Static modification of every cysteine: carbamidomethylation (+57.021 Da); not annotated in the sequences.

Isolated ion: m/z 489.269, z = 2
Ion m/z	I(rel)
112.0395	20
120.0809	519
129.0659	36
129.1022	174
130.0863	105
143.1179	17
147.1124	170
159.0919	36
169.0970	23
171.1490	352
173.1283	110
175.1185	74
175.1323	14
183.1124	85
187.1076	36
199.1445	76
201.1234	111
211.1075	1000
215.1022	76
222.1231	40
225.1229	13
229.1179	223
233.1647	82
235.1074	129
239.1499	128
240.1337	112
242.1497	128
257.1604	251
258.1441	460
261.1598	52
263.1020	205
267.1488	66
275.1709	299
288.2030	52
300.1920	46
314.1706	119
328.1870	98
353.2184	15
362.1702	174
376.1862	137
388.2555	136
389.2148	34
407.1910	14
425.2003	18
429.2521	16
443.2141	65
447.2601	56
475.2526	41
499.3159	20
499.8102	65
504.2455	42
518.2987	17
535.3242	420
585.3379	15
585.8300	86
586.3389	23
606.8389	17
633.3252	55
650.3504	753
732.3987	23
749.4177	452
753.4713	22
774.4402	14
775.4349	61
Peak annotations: 211.11 is b2-H2O, 650.35 is y5, 120.08 is imm F, 258.14 is y2-NH3, 749.42 is y6, 535.32 is y4, 171.15 is internal VV-CO, 275.17 is y2, 257.16 is y2-H2O, 229.12 is b2, 263.10 is internal DF, 129.10 is y1-H2O, 362.17 is internal VDF, 147.11 is y1, 376.19 is internal DFI, 388.26 is y3, 235.11 is internal DF-CO, 242.15 is internal IQ, 314.17 is internal VVD, 201.12 is a2, 130.09 is y1-NH3, 328.19 is b3, 233.16 is internal FI-CO, 215.10 is internal VD, 199.14 is internal VV, 443.21 is b4, 633.33 is y5-NH3, 261.16 is internal FI, 300.19 is a3, 504.25 is internal DFIQ, 475.25 is internal VDFI, 187.11 is internal VD-CO, 389.21 is internal FIQ, 732.40 is y6-NH3, 425.20 is b4-H2O, 518.30 is y4-NH3
Sequence: [+42.0106]-SVVDFIQK - very strong
Chemical formula: C45H72N10O14 | Intensity explained: 85% | Bonds covered: 6 of 7 | Protein's organism: Homo sapiens

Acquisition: Species: Homo sapiens. Digest: trypsin. How were the ions fragmented? By HCD.